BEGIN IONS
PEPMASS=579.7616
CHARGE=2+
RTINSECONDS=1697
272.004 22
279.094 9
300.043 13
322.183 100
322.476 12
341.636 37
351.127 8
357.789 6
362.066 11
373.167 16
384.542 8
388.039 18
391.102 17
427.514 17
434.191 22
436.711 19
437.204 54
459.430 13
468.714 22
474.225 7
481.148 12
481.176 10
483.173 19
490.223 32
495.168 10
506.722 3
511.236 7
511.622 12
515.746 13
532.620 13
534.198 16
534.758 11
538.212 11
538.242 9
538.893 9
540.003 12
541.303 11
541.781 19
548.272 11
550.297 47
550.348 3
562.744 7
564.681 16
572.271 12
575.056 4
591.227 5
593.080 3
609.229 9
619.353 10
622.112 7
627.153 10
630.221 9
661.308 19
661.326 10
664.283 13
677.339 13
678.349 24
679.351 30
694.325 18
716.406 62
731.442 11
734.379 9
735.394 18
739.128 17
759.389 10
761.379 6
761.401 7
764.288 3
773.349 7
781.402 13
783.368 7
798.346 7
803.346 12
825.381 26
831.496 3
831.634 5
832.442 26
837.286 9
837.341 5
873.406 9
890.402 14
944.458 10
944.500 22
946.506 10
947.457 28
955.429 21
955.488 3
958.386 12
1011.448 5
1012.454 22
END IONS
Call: FGEM[Oxidation]QLDFR
Reliability: 99%
Modifications: oxidation on M4; Elemental formula: C51H75N13O16S; Calculated monoisotopic mass: 1157.5175 Da; Precursor error: -7.7 ppm; Intensity explained: 23%; Cleavages seen: 6 of 8; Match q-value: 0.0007; Protein: dolichyl-diphosphooligosaccharide--protein glycotransferase (Stt3b, A0ABK0L9F4); Protein's organism: Rattus norvegicus; Stretches of unproven order: G2-E3, F8-R9
Peak labels: 322.183 -> y2 | 437.204 -> y3 | 550.297 -> y4 | 678.349 -> y5 | 825.381 -> y6 | 1011.448 -> y8 | 481.176 -> b4 | 609.229 -> b5 | 837.341 -> b7 | 661.326 -> y5-NH3 | 468.714 -> y7-H2O^2+ | 591.227 -> b5-H2O

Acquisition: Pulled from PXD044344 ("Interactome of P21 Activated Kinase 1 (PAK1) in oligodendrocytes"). The sample under study is from Rattus norvegicus. Sample details: material: primary oligodendrocyte culture cells; treatment: anti-PAK1 immunoprecipitation; time: 4 days in vitro; extract: PAK1 immunoprecipitate, in-gel trypsin digest. The digest was prepared with trypsin. MS used: timsTOF Pro.